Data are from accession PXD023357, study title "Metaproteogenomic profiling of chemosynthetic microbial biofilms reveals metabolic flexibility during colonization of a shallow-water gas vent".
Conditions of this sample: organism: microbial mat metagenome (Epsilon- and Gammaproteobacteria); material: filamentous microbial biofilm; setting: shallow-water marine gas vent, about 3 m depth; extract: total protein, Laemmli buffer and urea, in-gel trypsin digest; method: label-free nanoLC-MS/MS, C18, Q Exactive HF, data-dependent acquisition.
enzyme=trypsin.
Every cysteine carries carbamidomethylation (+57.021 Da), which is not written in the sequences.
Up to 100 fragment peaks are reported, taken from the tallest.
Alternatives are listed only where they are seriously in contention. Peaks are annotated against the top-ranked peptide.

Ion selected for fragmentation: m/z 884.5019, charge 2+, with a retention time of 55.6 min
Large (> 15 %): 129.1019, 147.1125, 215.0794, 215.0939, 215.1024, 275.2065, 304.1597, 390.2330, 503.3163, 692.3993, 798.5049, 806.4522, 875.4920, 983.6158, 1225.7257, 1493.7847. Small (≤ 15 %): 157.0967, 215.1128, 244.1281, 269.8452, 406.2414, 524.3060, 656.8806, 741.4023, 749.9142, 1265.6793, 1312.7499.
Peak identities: 147.11 y1, 275.21 y2, 390.23 y3, 503.32 y4, 798.50 y7, 983.62 y9, 1225.73 y11, 1312.75 y12, 656.88 y12++, 692.40 y13++, 749.91 y14++, 806.45 y15++, 157.10 b2, 1265.68 b13, 1493.78 b15, 741.40 y14-NH3++, 129.10 a2, 875.49 p-H2O++, 244.13 internal-DK, 524.31 internal-PVVLD
Top hit: GVIDASNQGKPVVLDKK
Conf.: 99%
Other possibilities: none in contention
Modifications: none
Chemical formula: C77H134N22O25
Calculated monoisotopic mass: 1766.9890 Da
Precursor mass error: +0.1 ppm
Cleavages seen: 11 of 16
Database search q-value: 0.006
Precursor neutral mass: 1766.989 Da